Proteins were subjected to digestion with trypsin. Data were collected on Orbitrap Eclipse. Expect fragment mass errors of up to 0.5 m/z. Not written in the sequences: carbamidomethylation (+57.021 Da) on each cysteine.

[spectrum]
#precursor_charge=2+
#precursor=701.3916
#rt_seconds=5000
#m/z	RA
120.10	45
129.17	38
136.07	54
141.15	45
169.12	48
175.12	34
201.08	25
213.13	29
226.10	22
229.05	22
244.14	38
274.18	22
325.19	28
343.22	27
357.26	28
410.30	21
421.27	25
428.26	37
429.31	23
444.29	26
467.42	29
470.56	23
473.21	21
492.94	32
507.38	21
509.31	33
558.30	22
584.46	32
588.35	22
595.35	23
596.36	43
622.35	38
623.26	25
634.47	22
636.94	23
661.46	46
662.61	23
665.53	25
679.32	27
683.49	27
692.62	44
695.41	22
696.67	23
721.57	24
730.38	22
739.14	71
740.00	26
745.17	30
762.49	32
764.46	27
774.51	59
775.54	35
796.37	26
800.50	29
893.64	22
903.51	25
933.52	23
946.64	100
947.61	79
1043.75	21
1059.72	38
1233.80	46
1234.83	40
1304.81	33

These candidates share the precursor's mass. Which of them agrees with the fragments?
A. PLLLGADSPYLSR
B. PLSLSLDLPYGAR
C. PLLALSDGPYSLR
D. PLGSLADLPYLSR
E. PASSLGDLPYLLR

E (PASSLGDLPYLLR). Match counts for b and y ions: 3 for A, 3 for B, 5 for C, 4 for D and 9 for E.

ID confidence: 99%
Explained peaks: 175.12 y1, 661.46 y5, 774.51 y6, 946.64 y8, 1059.72 y9, 1233.80 y11, 1304.81 y12, 169.12 b2, 343.22 b4, 325.19 b4-H2O, 141.15 a2, 692.62 prec-H2O^2, 136.07 immonium Y, 662.61 y5 isotope, 775.54 y6 isotope, 1234.83 y11 isotope